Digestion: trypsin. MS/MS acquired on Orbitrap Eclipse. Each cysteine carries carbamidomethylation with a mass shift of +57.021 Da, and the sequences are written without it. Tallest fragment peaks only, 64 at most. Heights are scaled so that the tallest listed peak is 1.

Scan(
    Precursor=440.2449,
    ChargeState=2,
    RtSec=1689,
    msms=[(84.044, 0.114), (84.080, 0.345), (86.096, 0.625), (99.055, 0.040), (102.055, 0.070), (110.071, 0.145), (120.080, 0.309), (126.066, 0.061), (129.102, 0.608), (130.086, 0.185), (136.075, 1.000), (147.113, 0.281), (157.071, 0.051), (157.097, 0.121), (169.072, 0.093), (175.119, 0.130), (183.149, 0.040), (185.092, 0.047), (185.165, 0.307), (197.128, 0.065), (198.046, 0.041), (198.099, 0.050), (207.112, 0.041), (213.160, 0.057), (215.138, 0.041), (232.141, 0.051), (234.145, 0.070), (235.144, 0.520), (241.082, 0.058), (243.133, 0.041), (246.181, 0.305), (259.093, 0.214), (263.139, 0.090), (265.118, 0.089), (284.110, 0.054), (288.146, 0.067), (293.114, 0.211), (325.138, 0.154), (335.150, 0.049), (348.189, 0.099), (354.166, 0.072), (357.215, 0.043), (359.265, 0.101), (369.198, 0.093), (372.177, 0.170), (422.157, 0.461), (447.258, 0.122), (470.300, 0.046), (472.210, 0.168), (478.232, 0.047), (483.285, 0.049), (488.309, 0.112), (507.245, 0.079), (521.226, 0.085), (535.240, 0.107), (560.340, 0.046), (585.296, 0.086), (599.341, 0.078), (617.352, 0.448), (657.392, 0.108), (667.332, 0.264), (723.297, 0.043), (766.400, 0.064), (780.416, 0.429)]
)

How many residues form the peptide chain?
It has 7 residues.

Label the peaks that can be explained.
147.113,y1
246.181,y2
359.265,y3
488.309,y4
617.352,y5
780.416,y6
263.139,b2
521.226,b4
129.102,y1-H2O
130.086,y1-NH3
470.300,y4-H2O
599.341,y5-H2O
235.144,a2
185.165,int. IV-CO
213.160,int. IV
215.138,int. EI-CO
241.082,int. EE-H2O
243.133,int. EI
259.093,int. EE
265.118,int. YE-CO
293.114,int. YE
354.166,int. EEI-H2O
372.177,int. EEI
422.157,int. YEE
535.240,int. YEEI
84.044,imm. E-H2O
84.080,imm. K-NH3
86.096,imm. L/I
102.055,imm. E
136.075,imm. Y

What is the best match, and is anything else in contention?
* VYEEIVK, very strong
Likely co-fragmented peptide: SPAYKDPLVNSK (3+), giving b2 185.092, y2 234.145, y3 348.189, y4 447.258, y5 560.340, y6 657.392